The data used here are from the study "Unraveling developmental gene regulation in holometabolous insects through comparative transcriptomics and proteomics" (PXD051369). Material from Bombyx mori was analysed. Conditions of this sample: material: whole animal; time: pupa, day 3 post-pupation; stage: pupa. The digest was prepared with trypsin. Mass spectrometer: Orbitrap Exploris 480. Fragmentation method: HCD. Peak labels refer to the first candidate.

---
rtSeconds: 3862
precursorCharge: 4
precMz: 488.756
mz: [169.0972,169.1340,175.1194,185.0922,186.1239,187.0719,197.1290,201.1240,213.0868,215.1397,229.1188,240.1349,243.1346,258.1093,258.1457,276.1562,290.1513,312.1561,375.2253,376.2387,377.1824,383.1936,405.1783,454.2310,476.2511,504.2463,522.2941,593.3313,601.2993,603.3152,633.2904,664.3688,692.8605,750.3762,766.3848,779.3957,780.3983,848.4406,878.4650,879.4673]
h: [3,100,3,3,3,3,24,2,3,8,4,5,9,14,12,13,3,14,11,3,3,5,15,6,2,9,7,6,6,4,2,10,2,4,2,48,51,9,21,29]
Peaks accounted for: y1 +R 175.1194; y7 848.4406; y13++ 692.8605; y14++ +D 750.3762; b2 +LE 243.1346; b8-H2O 779.3957; a2 215.1397
Top candidate: LEIPDAGTGIHPNVEHPR (confidence 90%)
Modifications: none | Formula: C85H134N26O27 | Calculated monoisotopic mass: 1950.9912 Da | Matched intensity: 17% | Cleavages seen: 5 of 17 | Precursor neutral mass: 1950.995 Da